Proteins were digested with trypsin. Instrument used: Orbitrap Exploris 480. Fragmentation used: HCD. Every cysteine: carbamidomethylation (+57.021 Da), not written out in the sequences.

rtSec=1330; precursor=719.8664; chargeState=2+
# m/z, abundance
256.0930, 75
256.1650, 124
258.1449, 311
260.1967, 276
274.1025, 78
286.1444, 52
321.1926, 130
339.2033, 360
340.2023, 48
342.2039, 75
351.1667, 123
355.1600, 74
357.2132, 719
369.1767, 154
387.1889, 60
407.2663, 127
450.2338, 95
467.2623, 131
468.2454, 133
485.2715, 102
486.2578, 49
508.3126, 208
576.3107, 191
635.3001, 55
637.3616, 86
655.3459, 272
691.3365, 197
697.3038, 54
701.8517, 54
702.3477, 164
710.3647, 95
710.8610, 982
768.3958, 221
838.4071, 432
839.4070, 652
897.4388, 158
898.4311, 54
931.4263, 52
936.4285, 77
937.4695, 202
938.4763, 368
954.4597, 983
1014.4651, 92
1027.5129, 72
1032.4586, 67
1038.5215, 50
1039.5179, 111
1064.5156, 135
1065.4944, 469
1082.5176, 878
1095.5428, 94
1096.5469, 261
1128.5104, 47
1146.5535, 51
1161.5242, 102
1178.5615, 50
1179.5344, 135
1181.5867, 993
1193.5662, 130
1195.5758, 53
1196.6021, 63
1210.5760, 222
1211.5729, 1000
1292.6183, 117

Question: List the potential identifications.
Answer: EKVQGEMETFLK
Posterior probability: 99%

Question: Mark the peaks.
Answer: 258.1449 -> b2, 260.1967 -> y2, 339.2033 -> b3-H2O, 357.2132 -> b3, 407.2663 -> y3, 467.2623 -> b4-H2O, 468.2454 -> b4-NH3, 485.2715 -> b4, 508.3126 -> y4, 637.3616 -> y5, 655.3459 -> y11(2+), 710.8610 -> precursor-H2O(2+), 768.3958 -> y6, 897.4388 -> y7, 931.4263 -> b8, 954.4597 -> y8, 1014.4651 -> b9-H2O, 1032.4586 -> b9, 1064.5156 -> y9-H2O, 1065.4944 -> y9-NH3, 1082.5176 -> y9, 1161.5242 -> b10-H2O, 1179.5344 -> b10, 1181.5867 -> y10, 1292.6183 -> b11

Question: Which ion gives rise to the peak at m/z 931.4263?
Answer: m/z 931.4263 corresponds to b8, i.e. the first 8 residues (EKVQGEME), charge 1+.

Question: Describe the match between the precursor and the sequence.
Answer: Error in ppm: +0.6 (calculated m/z 719.8660).

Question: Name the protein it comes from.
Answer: Uncharacterized protein (HNV28_20635, A0A7Y4IJZ3), residues 61 to 72.

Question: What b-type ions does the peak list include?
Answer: b2, b3, b4, b8, b9, b10 and b11.